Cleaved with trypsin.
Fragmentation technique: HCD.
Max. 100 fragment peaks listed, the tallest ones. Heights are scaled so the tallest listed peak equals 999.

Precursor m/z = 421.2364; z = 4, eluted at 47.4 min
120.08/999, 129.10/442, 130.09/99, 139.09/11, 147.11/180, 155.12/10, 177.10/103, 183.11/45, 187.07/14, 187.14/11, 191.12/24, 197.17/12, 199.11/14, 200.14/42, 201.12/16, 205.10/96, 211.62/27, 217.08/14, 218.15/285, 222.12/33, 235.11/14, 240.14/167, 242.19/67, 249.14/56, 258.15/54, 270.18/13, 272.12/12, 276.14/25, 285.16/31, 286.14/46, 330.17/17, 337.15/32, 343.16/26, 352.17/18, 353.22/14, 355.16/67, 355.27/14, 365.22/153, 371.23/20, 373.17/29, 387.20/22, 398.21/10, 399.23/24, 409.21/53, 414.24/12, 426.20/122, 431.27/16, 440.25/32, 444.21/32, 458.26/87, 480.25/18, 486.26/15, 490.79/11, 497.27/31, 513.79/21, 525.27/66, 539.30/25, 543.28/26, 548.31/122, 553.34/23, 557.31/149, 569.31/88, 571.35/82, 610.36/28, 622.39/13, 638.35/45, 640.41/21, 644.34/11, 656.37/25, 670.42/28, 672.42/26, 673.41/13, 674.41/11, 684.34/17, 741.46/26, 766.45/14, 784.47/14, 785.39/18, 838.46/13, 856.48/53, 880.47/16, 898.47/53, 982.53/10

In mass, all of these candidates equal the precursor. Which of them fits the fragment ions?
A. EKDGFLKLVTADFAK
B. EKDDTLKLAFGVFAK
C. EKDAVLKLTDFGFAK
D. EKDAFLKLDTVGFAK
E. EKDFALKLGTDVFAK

C
Matched b and y fragment ions: 8 for A, 7 for B, 18 for C, 8 for D and 6 for E.

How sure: firm
Ion assignments: 147.11 -> y1, 218.15 -> y2, 365.22 -> y3, 183.11 -> y3^2, 211.62 -> y4^2, 569.31 -> y5, 285.16 -> y5^2, 684.34 -> y6, 785.39 -> y7, 898.47 -> y8, 513.79 -> y9^2, 258.15 -> b2, 373.17 -> b3, 444.21 -> b4, 543.28 -> b5, 656.37 -> b6, 784.47 -> b7, 557.31 -> b10^2, 129.10 -> y1-18, 130.09 -> y1-17, 200.14 -> y2-18, 201.12 -> y2-17, 880.47 -> y8-18, 240.14 -> b2-18, 355.16 -> b3-18, 426.20 -> b4-18, 525.27 -> b5-18, 638.35 -> b6-18, 766.45 -> b7-18, 490.79 -> b9-18^2, 548.31 -> b10-18^2, 177.10 -> FG-28 internal, 187.07 -> DA internal, 205.10 -> FG internal, 217.08 -> TD internal, 242.19 -> LK internal, 276.14 -> GFA internal, 286.14 -> DAV internal, 330.17 -> LTD internal, 352.17 -> FGF internal, 355.27 -> LKL internal, 399.23 -> DAVL internal, 414.24 -> KDAV internal, 458.26 -> KLTD internal, 120.08 -> Imm-F